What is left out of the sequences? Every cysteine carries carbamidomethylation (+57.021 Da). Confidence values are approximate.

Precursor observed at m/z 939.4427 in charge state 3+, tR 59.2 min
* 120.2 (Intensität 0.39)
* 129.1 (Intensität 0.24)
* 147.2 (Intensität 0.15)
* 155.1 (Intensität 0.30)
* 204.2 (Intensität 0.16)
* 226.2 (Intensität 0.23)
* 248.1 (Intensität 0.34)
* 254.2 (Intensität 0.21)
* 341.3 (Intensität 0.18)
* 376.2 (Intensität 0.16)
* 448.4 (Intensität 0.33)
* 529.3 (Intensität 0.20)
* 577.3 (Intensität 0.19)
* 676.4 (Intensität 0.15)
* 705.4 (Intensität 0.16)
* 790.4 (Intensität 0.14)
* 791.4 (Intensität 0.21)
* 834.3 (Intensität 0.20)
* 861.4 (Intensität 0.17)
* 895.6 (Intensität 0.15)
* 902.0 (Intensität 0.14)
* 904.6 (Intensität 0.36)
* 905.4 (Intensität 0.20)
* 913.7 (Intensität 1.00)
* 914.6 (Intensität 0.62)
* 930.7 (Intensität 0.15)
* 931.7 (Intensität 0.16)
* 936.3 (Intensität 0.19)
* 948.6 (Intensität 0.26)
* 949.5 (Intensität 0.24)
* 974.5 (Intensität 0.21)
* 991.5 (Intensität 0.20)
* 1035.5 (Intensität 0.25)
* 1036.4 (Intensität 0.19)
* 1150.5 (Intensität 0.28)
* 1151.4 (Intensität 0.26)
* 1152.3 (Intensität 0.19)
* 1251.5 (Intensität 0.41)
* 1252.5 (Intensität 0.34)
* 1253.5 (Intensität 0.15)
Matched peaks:
y1: 147.2
y2: 248.1
y4: 448.4
y5: 577.3
y6: 705.4
y7: 834.3
y8: 948.6
y9: 1035.5
y10: 1150.5
y11: 1251.5
y17^2+: 913.7
b9: 991.5
y1-H2O: 129.1
y17-H2O^2+: 904.6
b7-NH3: 790.4
b9-NH3: 974.5
imm F: 120.2
y9 isotope: 1036.4
y11 isotope: 1252.5
Candidate peptides:
- LSENTDFLAPGVSSFTDSNQ(+0.98)QESITK: 0.75
- LSENTDFLAPGVSSFTDSN(+0.98)QQESITK: 0.10
- LSENTDFLAPGVSSFTDSNQQ(+0.98)ESITK: 0.05
Protein: SPARC-like protein 1 (SPARCL1, Q14515)
Species: Homo sapiens
Precursor neutral mass: 2815.306 Da

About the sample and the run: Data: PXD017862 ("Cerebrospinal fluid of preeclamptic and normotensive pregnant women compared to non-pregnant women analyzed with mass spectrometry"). Biological source: Homo sapiens. Experimental condition: material: cerebrospinal fluid; clinical group: non-pregnant. Protease for the digest: trypsin. Measured on Orbitrap Fusion Lumos (HCD). The fragment scans are low resolution (about ±0.5 m/z).